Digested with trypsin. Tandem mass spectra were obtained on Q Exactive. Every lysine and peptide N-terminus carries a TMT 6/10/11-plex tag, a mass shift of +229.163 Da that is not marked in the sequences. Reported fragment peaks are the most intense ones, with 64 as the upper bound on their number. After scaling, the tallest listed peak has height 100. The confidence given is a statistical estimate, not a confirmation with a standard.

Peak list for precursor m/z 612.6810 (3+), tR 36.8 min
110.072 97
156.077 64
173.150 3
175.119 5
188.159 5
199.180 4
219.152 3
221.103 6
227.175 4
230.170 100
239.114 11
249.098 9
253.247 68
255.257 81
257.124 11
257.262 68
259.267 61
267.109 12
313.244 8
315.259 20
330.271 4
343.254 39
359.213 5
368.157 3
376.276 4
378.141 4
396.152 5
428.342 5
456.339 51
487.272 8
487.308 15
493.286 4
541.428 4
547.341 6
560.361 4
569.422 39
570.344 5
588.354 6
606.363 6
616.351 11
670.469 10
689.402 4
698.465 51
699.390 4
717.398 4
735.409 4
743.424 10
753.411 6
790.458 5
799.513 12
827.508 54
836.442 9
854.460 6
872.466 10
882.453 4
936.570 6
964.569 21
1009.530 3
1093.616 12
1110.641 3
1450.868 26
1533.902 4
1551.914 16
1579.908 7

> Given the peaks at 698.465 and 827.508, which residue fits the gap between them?
The step is 129.043; glutamate (E) has residue mass 129.043 and matches it.

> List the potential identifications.
ILLEEHEKETH [secure, 99%]

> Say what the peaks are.
110.072 (imm H) | 156.077 (y1) | 199.180 (int(LL-CO)) | 227.175 (int(LL)) | 230.170 (whole tag) | 239.114 (y2-H2O) | 249.098 (int(EH-H2O)) | 257.124 (y2) | 267.109 (int(EH)) | 315.259 (a1) | 343.254 (b1) | 368.157 (y3-H2O) | 378.141 (int(EEH-H2O)) | 396.152 (int(EEH)) | 428.342 (a2) | 456.339 (b2) | 487.308 (int(EK)) | 541.428 (a3) | 569.422 (b3) | 570.344 (int(KET-H2O)) | 588.354 (int(KET)) | 616.351 (int(EKE)) | 670.469 (a4) | 698.465 (b4) | 717.398 (int(EKET)) | 743.424 (y4) | 753.411 (int(EHEK)) | 790.458 (b9++) | 799.513 (a5) | 827.508 (b5) | 854.460 (y5-H2O) | 872.466 (y5) | 936.570 (a6) | 964.569 (b6) | 1009.530 (y6) | 1093.616 (b7) | 1450.868 (b8) | 1551.914 (a9) | 1579.908 (b9)

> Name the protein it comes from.
Provicilin (P02855, Pisum sativum), residues 8 to 18 (shared; other genes: 4).

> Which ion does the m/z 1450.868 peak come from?
m/z 1450.868, ion b8, the first 8 residues (ILLEEHEK), charge 1+.

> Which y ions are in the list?
y1, y2, y4, y5 and y6.